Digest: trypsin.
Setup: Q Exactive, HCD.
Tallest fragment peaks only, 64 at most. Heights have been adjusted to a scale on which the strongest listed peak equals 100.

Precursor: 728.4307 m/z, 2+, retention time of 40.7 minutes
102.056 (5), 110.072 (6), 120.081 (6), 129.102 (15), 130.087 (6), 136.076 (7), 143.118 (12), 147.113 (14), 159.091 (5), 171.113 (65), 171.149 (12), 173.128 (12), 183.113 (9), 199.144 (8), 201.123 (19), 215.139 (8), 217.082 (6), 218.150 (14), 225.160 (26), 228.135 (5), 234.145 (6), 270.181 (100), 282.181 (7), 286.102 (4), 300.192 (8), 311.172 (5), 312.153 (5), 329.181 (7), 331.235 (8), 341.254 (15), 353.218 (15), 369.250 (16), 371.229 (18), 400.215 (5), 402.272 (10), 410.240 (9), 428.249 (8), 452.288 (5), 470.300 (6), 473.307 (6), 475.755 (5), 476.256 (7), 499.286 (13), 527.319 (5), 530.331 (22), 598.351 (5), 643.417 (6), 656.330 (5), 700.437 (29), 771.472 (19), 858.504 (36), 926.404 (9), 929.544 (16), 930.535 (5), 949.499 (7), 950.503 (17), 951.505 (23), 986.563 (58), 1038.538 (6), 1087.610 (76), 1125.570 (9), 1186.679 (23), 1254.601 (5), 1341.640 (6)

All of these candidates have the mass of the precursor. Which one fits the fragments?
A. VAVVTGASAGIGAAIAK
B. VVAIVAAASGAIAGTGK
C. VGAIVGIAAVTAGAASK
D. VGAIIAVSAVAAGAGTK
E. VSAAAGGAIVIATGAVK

(A)
Per candidate, the matched b and y ions number 20 for A, 4 for B, 3 for C, 2 for D and 3 for E.

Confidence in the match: 99%
What each peak is: 129.102 [y1-H2O], 130.087 [y1-NH3], 143.118 [a2], 147.113 [y1], 171.113 [b2], 171.149 [int VV-CO], 199.144 [int VV], 201.123 [y2-NH3], 218.150 [y2], 228.135 [int GIG], 270.181 [b3], 282.181 [int VVT-H2O], 300.192 [int VVT], 329.181 [int VTGA], 331.235 [y3], 341.254 [a4], 369.250 [b4], 371.229 [int AVVT], 402.272 [y4], 452.288 [b5-H2O], 470.300 [b5], 473.307 [y5], 527.319 [b6], 530.331 [y6], 598.351 [b7], 643.417 [y7], 700.437 [y8], 771.472 [y9], 858.504 [y10], 929.544 [y11], 986.563 [y12], 1087.610 [y13], 1186.679 [y14]